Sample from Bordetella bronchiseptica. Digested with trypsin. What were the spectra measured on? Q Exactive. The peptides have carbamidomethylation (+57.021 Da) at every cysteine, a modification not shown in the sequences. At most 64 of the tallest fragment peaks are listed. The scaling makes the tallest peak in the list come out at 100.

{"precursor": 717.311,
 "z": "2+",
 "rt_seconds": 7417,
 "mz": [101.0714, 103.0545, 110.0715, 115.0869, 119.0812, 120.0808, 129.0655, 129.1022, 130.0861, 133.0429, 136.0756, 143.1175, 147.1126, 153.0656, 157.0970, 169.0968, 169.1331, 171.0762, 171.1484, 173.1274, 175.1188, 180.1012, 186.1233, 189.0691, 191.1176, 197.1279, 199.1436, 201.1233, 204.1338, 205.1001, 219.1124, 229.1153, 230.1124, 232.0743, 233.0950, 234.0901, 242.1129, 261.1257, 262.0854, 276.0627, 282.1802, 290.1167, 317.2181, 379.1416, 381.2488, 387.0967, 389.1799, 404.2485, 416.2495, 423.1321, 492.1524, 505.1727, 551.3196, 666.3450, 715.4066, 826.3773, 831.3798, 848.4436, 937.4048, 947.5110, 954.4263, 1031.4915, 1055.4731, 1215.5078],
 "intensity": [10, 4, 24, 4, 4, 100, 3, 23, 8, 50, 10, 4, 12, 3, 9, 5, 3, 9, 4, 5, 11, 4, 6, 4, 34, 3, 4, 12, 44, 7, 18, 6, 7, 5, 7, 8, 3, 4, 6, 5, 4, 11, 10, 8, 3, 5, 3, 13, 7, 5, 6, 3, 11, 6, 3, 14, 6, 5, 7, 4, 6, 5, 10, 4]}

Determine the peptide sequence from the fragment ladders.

A neutral mass of 1432.607 Da follows from the precursor at m/z 717.311 with charge 2+.

y ions, from the C-terminus, starting at water plus a proton (19.018):
y1 147.1126: +128.0948 = K
y2 204.1338: +57.0212 = G
y3 317.2181: +113.0843 = L/I
y4 404.2485: +87.0304 = S
y5 551.3196: +147.0711 = F
y6 666.3450: +115.0254 = D
y7 826.3773: +160.0323 = C(+57.02)
y8 954.4263: +128.0490 = Q
y9 1055.4731: +101.0468 = T
y10 1215.5078: +160.0347 = C(+57.02)
Whole peptide (MH+) minus the last y ion: 218.11 = possibly A + F (order not shown)

b ladder as read from the N-terminus, with a proton (1.007) as the base:
b2 219.1124: +218.1051 = possibly A + F (order not shown)
b3 379.1416: +160.0292 = C(+57.02)

Partial sequence: <218.1051>CTQCDFSLGK. L = Leu or Ile.

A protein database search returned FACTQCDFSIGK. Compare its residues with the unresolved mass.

218.1051: FA, 218.106 by calculation
Whole peptide: calculated 1432.612 Da, measured 1432.607.

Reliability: very high
Labelled peaks: y1 +K 147.1126; y2 +G 204.1338; y3 +I 317.2181; y4 +S 404.2485; y5 +F 551.3196; y6 +D 666.3450; y7 +C 826.3773; y8 +Q 954.4263; y9 +T 1055.4731; y10 +C 1215.5078; b2 +FA 219.1124; b3 +C 379.1416; y1-18 129.1022; y1-17 130.0861; y2-18 186.1233; y8-17 937.4048; a2 191.1176; int SI-28 173.1274; int SI 201.1233; int TQ 230.1124; int AC 232.0743; int CT-28 234.0901; int CT 262.0854; int CD 276.0627; int CDF 423.1321; int TQCD 505.1727; imm(Q) 101.0714; imm(F) 120.0808; imm(C(cam)) 133.0429